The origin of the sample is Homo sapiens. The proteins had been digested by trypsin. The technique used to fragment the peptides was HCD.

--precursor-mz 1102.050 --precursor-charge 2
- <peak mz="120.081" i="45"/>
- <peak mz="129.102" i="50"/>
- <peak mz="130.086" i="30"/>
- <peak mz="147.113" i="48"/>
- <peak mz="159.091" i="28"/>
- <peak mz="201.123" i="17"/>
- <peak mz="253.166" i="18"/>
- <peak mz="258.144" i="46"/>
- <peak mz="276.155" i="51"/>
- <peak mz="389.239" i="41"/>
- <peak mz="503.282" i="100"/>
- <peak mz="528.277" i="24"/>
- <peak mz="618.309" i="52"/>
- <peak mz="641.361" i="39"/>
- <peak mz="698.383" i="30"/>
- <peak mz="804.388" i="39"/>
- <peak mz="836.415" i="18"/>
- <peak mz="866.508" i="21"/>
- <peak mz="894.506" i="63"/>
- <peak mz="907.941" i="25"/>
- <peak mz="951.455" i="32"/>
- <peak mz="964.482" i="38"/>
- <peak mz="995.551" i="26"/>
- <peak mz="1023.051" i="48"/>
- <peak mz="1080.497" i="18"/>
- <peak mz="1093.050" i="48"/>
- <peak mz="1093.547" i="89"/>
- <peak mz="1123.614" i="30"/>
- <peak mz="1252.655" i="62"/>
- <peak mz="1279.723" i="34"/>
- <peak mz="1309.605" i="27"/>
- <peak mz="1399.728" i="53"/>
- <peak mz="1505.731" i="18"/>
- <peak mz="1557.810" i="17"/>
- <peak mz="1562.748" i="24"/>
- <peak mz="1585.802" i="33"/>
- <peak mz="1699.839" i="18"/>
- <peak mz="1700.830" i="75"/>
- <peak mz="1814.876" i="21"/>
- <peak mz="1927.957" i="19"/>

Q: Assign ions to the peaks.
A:
F immonium: 120.081
y(1)-H2O: 129.102
y(1)-NH3: 130.086
y(1): 147.113
W immonium: 159.091
int VT: 201.123
b(2)-NH3: 253.166
y(2)-H2O: 258.144
y(2): 276.155
y(3): 389.239
y(4): 503.282
b(4): 528.277
y(5): 618.309
b(5): 641.361
b(6): 698.383
y(6): 804.388
a(8): 866.508
b(8): 894.506
b(15)(2+): 907.941
y(7): 951.455
b(16)(2+): 964.482
b(9): 995.551
y(8): 1080.497
parent-H2O(2+): 1093.050
parent-NH3(2+): 1093.547
b(10): 1123.614
b(11): 1252.655
y(10): 1309.605
b(12): 1399.728
y(12): 1505.731
a(13): 1557.810
y(13): 1562.748
b(13): 1585.802
b(14): 1700.830
b(15): 1814.876
b(16): 1927.957

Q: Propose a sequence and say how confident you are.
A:
  LREQ[Deamidated]LGPVTQEFWDNLEK | firm, 99%

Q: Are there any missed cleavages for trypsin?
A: Yes: after R2 (1 in all).

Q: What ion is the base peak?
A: m/z 503.282 is due to y(4), that is, the last 4 residues (NLEK), charge 1+.

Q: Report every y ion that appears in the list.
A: y1, y2, y3, y4, y5, y6, y7, y8, y10, y12 and y13.